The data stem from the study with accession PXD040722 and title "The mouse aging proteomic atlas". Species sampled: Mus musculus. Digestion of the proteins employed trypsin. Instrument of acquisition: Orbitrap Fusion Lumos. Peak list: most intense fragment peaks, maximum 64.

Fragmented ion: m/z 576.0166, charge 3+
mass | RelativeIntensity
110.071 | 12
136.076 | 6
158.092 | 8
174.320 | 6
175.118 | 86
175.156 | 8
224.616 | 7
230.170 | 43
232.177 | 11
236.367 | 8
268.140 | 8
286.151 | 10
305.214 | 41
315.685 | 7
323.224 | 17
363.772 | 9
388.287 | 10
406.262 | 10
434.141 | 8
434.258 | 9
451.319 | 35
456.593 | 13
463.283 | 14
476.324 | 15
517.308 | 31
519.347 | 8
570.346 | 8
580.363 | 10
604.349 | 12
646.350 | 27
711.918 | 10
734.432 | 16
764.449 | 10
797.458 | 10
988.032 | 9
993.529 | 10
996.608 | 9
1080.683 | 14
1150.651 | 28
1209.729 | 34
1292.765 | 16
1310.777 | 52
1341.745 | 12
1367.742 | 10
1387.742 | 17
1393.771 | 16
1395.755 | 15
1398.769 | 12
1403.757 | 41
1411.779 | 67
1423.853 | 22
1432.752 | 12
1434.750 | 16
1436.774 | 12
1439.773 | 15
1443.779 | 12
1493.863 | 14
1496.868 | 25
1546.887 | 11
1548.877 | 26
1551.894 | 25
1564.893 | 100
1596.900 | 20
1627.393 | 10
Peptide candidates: {"(tmtpro)-TLK(tmtpro)EETLQR": "99%"}
Mods: a TMTpro tag on the N-terminus and a TMTpro tag on K3
Molecular formula: C63[13C]14H134N16[15N]4O23
Explained intensity: 34%
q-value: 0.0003
Source protein: Beta-taxilin (Txlnb, Q8VBT1)
Position in protein: 230-238
Taxon: Mus musculus
Order not shown by the fragments: none
Ion assignments: {"y1": 175.118, "y4": 517.308, "y5": 646.350, "y7^2+": 604.349, "b1": 406.262, "b2": 519.347, "b3^2+": 476.324, "b4": 1080.683, "b5": 1209.729, "b6": 1310.777, "b7": 1423.853, "b8": 1551.894, "y1-17": 158.092, "y2-17": 286.151, "b6-18": 1292.765, "prec-17^3+": 570.346, "whole tag": 305.214}